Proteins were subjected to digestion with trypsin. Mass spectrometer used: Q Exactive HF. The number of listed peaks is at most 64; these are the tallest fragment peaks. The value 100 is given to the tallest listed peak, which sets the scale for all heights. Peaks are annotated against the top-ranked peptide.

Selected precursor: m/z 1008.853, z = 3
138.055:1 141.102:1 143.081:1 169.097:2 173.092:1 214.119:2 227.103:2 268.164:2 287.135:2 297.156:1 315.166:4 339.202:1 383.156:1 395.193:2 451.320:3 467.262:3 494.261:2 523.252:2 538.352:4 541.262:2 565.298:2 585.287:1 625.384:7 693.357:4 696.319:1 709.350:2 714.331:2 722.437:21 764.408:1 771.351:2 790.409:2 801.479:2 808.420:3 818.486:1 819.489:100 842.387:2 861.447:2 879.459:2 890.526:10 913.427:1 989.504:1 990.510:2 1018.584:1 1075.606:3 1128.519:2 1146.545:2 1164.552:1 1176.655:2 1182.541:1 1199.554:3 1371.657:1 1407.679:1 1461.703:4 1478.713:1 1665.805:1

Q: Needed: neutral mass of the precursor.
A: The neutral mass is 3023.537 Da, from (m/z − 1.00728) × 3.

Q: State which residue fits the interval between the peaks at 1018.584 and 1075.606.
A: Between the peaks lies a gap of 57.022, matching glycine (G), for which the residue mass is 57.021.

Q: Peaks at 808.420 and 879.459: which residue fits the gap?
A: A gap of 71.039 fits alanine (A), residue mass 71.037.

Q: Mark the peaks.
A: 451.320 = y1 +K(tmtpro), 538.352 = y2 +S, 625.384 = y3 +S, 722.437 = y4 +P, 819.489 = y5 +P, 890.526 = y6 +A, 1018.584 = y7 +Q, 1075.606 = y8 +G, 1176.655 = y9 +T, 143.081 = b2 +AA, 214.119 = b3 +A, 315.166 = b4 +T, 541.262 = b6 +PE, 709.350 = b8 +PA, 808.420 = b9 +V, 879.459 = b10 +A, 1407.679 = b15, 1478.713 = b16 +A, 801.479 = y5-H2O, 297.156 = b4-H2O, 523.252 = b6-H2O, 790.409 = b9-H2O, 861.447 = b10-H2O, 989.504 = b11-H2O, 141.102 = int PA-CO, 169.097 = int PA, 173.092 = int AT, 227.103 = int PE, 268.164 = int PAV, 287.135 = int TGQ, 339.202 = int PAVA, 395.193 = int PEPA, 467.262 = int PAVAQ, 494.261 = int PEPAV, 565.298 = int PEPAVA, 585.287 = int PDSTAL

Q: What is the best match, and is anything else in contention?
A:
  AAATPEPAVAQPDSTALEGATGQAPPSSK(tmtpro) [0.99]